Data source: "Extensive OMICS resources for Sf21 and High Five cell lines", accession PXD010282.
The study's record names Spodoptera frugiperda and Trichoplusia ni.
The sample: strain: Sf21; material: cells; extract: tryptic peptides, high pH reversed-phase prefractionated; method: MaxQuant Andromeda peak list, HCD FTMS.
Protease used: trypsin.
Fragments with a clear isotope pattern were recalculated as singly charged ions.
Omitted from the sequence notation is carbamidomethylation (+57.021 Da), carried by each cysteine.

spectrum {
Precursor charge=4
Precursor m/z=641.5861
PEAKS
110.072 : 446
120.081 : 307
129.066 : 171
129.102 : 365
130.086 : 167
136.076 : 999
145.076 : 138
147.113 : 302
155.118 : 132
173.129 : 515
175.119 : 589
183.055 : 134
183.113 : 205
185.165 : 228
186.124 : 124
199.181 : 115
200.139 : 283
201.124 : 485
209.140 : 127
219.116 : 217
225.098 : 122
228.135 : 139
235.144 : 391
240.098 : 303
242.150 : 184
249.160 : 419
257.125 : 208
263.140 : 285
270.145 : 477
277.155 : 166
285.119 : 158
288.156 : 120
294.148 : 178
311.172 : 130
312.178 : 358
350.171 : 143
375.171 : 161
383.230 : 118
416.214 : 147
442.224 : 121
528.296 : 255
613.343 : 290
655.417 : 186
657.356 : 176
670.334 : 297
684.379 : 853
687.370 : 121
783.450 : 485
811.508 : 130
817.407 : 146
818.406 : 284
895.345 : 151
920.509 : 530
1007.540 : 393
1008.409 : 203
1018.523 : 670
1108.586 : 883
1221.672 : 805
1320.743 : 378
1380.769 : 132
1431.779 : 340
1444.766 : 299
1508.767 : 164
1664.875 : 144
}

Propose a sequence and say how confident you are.
* ISSLQQQNSEQVITSHVASTLHR [firm, 99%]

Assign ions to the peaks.
y1 175.119, y2 312.178, y5 613.343, y6 684.379, y7 783.450, y8 920.509, y9 1007.540, y10 1108.586, y11 1221.672, y12 1320.743, y15 1664.875, b2 201.124, b3 288.156, b6 657.356, y13-17 1431.779, b2-18 183.113, b3-18 270.145, b4-18 383.230, a2 173.129, internal QV-28 200.139, internal SH 225.098, internal QV 228.135, internal LQ 242.150, internal QQ 257.125, internal SSLQ 416.214, H immonium 110.072

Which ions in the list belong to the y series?
y1, y2, y5, y6, y7, y8, y9, y10, y11, y12 and y15.

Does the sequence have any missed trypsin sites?
Zero missed sites.

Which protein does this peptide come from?
Uncharacterized protein LOC118269381 (LOC118269381, A0A9R0EKK2, Spodoptera frugiperda), residues 231 to 253 (shared; other genes: 1).

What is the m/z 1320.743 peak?
Ion y12 is the peak at m/z 1320.743: the last 12 residues (VITSHVASTLHR), charge 1+.